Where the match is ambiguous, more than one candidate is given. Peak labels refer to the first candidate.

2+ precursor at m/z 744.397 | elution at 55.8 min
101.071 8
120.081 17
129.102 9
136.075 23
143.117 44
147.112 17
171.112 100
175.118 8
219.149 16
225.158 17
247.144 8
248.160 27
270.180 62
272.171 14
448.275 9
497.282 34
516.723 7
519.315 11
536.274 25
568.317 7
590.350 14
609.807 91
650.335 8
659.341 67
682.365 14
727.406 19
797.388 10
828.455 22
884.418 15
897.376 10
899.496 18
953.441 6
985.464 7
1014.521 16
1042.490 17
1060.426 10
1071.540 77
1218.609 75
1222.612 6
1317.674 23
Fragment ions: 147.112 y1, 248.160 y2, 448.275 y4, 519.315 y5, 590.350 y6, 727.406 y7, 828.455 y8, 899.496 y9, 1014.521 y10, 1071.540 y11, 536.274 y11++, 1218.609 y12, 609.807 y12++, 1317.674 y13, 659.341 y13++, 171.112 b2, 270.180 b3, 129.102 y1-H2O, 650.335 y13-H2O++, 1222.612 b13-H2O, 143.117 a2, 219.149 internal VF-CO, 247.144 internal VF, 120.081 F immonium
Top hit: AVVFGDATHAASITK
Confidence: very strong, 99%
Modifications: none; Chemical formula: C66H106N18O21; Bond coverage: 12 of 14; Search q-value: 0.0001; Measured neutral mass: 1486.779 Da

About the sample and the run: Organism(s): Marchantia polymorpha. Sample conditions: run type: fraction series; material: thallus with rhizoids; pooled conditions: Tak-1, Tak-2, Mpfer-1, Mpmri-1; extract: strong cation exchange fractionation; fraction: SCX fraction 7. The peptides result from digestion with trypsin. Mass spectrometer Q Exactive Plus, fragmentation HCD.